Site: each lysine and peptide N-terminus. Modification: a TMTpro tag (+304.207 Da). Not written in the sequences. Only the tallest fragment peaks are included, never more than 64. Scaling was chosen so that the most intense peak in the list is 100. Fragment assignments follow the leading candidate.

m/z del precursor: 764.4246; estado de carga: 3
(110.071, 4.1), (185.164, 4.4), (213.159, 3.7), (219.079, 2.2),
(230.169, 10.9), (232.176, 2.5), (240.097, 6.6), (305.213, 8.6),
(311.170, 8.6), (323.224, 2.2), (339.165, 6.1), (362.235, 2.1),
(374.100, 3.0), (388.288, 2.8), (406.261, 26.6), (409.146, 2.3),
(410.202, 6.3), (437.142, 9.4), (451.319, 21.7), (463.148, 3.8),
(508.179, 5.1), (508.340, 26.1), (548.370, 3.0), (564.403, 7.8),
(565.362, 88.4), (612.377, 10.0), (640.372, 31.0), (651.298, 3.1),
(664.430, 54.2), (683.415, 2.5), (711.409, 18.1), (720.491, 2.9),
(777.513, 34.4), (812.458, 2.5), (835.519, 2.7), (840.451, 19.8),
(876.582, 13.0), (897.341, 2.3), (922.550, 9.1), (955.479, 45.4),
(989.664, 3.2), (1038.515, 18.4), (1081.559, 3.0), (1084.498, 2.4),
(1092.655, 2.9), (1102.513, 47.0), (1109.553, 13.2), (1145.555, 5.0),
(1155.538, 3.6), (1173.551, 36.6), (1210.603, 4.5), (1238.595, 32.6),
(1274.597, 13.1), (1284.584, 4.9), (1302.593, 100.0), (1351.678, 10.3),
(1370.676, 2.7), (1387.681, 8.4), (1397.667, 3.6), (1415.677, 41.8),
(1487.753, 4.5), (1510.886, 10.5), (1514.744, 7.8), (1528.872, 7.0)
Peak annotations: 451.319 y1+, 508.340 y2+, 565.362 y3+, 664.430 y4+, 777.513 y5+, 876.582 y6+, 989.664 y7+, 406.261 b1+, 640.372 b3+, 711.409 b4+, 840.451 b5+, 955.479 b6+, 1102.513 b7+, 1173.551 b8+, 1302.593 b9+, 1415.677 b10+, 1514.744 b11+, 1038.515 b7-CH4SO+, 1084.498 b7-H2O+, 1109.553 b8-CH4SO+, 1155.538 b8-H2O+, 1238.595 b9-CH4SO+, 1284.584 b9-H2O+, 1351.678 b10-CH4SO+, 1397.667 b10-H2O+, 612.377 a3+, 683.415 a4+, 812.458 a5+, 1145.555 a8+, 1274.597 a9+, 1387.681 a10+, 185.164 int. LV-CO, 213.159 int. LV, 219.079 int. M(ox)A, 463.148 int. AEDM(ox), 110.071 H immonium, 305.213 whole tag
Hits:
* TPHAEDM(ox)AELVIVGGK | 0.99
Calculated mass: 2290.2488 Da; Error: +1.4 ppm; Share of listed intensity explained: 85%; Precursor neutral mass: 2290.252 Da; Stretches of unproven order: P2-H3

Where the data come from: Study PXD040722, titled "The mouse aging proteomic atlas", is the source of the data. The sample was taken from Mus musculus. Conditions of this sample: strain: C57BL/6J; genotype: wild type; mixed in run: ages 6, 15, 24 and 30 months. Cleaved with trypsin. The spectra were recorded on Orbitrap Fusion Lumos.